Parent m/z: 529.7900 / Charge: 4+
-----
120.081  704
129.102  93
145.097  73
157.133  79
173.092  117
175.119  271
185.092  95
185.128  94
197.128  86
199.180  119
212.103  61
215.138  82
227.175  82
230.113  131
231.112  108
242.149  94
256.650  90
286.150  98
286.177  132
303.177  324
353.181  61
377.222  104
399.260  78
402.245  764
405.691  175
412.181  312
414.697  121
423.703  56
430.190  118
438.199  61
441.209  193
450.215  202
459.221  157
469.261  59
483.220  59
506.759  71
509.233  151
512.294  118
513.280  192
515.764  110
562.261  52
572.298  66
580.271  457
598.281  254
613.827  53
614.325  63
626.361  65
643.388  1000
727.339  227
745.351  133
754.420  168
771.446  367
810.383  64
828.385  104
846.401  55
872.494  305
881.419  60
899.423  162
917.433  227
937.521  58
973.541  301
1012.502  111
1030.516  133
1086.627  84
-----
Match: EGKDPAFTALLTTQLQVQR (99%)
PTMs: none | Molecular formula: C93H154N26O30 | Calculated monoisotopic mass: 2115.1324 Da | Precursor mass error: -0.7 ppm | Cleavages seen: 13 of 18 | Protein: Cysteine-rich secretory protein 2 (CRISP2, P16562) | Neutral mass: 2115.131 Da | Order not fixed by the main ion series: E1-D4, P5-A6, L15-Q16
Peak annotations: 120.081 Imm-F; 145.097 int(TA-CO); 157.133 int(AL-CO); 173.092 int(TA); 175.119 y1; 185.128 int(AL); 197.128 int(LT-H2O); 199.180 int(LL-CO); 212.103 int(TQ-H2O); 215.138 int(LT); 227.175 int(LL); 230.113 int(TQ); 242.149 int(QL); 286.150 y2-NH3; 286.177 int(TAL); 303.177 y2; 399.260 int(TALL); 402.245 y3; 412.181 b4-H2O; 414.697 b8-H2O^2+; 423.703 b8^2+; 430.190 b4; 450.215 b9-H2O^2+; 459.221 b9^2+; 506.759 b10-H2O^2+; 509.233 b5-H2O; 512.294 y4-H2O; 513.280 y4-NH3; 515.764 b10^2+; 580.271 b6-H2O; 598.281 b6; 613.827 b12-H2O^2+; 614.325 b12-H2O^2+ M+1; 626.361 y5-NH3; 643.388 y5; 727.339 b7-H2O; 745.351 b7; 754.420 y6-NH3; 771.446 y6; 828.385 b8-H2O; 846.401 b8; 872.494 y7; 899.423 b9-H2O; 917.433 b9; 973.541 y8; 1012.502 b10-H2O; 1030.516 b10; 1086.627 y9

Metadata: Organism of origin: Homo sapiens. The method of fragmentation was HCD.